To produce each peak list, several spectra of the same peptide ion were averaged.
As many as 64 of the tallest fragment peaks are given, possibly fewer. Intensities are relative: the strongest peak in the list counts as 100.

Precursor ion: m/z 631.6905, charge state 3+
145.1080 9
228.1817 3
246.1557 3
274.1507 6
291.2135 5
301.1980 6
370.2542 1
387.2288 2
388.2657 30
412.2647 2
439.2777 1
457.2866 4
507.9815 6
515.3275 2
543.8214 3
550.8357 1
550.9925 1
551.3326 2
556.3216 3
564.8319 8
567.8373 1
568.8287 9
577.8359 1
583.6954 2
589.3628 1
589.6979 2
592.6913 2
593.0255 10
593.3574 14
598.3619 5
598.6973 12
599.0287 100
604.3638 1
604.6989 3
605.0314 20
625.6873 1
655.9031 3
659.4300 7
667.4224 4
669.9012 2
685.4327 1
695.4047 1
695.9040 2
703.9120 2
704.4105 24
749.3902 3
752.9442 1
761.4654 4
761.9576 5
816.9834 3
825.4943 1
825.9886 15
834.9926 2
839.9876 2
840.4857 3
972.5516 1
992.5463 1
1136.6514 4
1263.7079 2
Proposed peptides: {"(+144.10)-EIK(+144.10)PSERPLS(+79.97)PK(+144.10)": "99%"}
Modified residues: an iTRAQ 4-plex tag on the N-terminus, an iTRAQ 4-plex tag on K3, phosphorylation on S10 and an iTRAQ 4-plex tag on K12
Formula: C73[13C]9H142N20[15N]3O25P
Intensity explained: 61%
Cleavages seen: 7 of 11
Source protein: Rho guanine nucleotide exchange factor 6 (Arhgef6, Q8K4I3)
Position in protein: 215-226
Organism: Mus musculus
Order not fixed by the main ion series: I2-K3, P4-E6, P8-L9
Interpreted peaks: 599.0287 (precursor-H3PO4(3+)), 388.2657 (y2), 704.4105 (b10-H3PO4(2+)), 568.8287 (y9-H3PO4(2+)), 145.1080 (whole tag), 564.8319 (b7(2+)), 659.4300 (b3), 274.1507 (b1), 291.2135 (y1), 761.9576 (y11-H3PO4(2+) iso1), 667.4224 (y5-H3PO4), 457.2866 (y3-H3PO4), 1136.6514 (y9-H3PO4), 761.4654 (y11-H3PO4(2+)), 246.1557 (a1), 556.3216 (b7-NH3(2+)), 669.9012 (b9(2+)), 412.2647 (y6-H3PO4(2+)), 370.2542 (y2-H2O), 625.6873 (precursor-H2O(3+)), 972.5516 (b6)

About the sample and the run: The material is from Mus musculus. Dissociation method: HCD.